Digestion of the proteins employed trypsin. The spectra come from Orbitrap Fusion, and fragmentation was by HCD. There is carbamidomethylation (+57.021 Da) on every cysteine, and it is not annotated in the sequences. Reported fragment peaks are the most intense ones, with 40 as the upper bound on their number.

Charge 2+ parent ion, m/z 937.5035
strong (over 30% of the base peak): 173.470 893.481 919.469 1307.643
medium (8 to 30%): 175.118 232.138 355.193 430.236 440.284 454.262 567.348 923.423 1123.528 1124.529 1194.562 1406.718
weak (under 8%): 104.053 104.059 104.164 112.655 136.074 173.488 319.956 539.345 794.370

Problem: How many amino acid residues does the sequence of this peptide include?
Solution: Residue count: 18.

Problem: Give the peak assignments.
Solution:
* 175.12 = y1 +R
* 430.24 = y4 +PAS
* 794.37 = y7 +NYS
* 923.42 = y8 +E
* 1123.53 = y10 +SL
* 1194.56 = y11 +A
* 1307.64 = y12 +I
* 1406.72 = y13 +V
* 355.19 = b4
* 567.35 = b6 +LV
* 454.26 = internal PSGLV
* 136.07 = imm(Y)
* 1124.53 = y10 isotope

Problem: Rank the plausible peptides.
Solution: LPSGLVIASLENYSPASR
Match confidence: 99%
Alternatives: none

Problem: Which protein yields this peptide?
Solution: Cytochrome b-c1 complex subunit 2, mitochondrial (H4Q32_016828, A0ABQ8MA21), residues 65 to 82; number of other genes with the same peptide: 1.

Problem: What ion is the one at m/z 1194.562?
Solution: m/z 1194.562 corresponds to y11, i.e. the last 11 residues (ASLENYSPASR), charge 1+.